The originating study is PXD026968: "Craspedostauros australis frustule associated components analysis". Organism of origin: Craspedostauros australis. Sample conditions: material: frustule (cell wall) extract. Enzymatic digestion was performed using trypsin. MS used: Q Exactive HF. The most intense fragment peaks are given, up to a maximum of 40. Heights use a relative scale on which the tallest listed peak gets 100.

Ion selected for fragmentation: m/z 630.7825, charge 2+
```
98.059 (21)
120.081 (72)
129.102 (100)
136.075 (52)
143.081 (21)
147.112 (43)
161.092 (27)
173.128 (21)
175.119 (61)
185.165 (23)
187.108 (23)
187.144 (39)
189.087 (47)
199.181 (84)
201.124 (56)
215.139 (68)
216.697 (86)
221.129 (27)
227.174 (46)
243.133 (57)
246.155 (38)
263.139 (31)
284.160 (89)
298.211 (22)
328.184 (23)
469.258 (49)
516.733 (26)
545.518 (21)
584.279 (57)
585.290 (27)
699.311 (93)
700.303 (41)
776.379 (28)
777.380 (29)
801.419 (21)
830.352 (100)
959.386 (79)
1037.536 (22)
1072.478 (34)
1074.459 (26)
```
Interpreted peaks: {"120.081": "imm. F", "161.092": "a2", "175.119": "y1", "189.087": "b2", "284.160": "b3-H2O", "469.258": "y3", "584.279": "y4", "699.311": "y5", "830.352": "y6", "959.386": "y7", "1072.478": "y8"}
Rank 1: STIEMN[Deamidated]DFFR
Probability: 0.99
Modifications: deamidation on N6; Formula: C55H81N13O19S; Monoisotopic mass: 1259.5492 Da; Mass error: +1.0 ppm; Cleavages seen: 7 of 9; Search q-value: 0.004; Source protein: VWFD domain-containing protein (CAUS1442_LOCUS2812, A0A7R9WQ56); Measured neutral mass: 1259.550 Da; Stretches of unproven order: S1-T2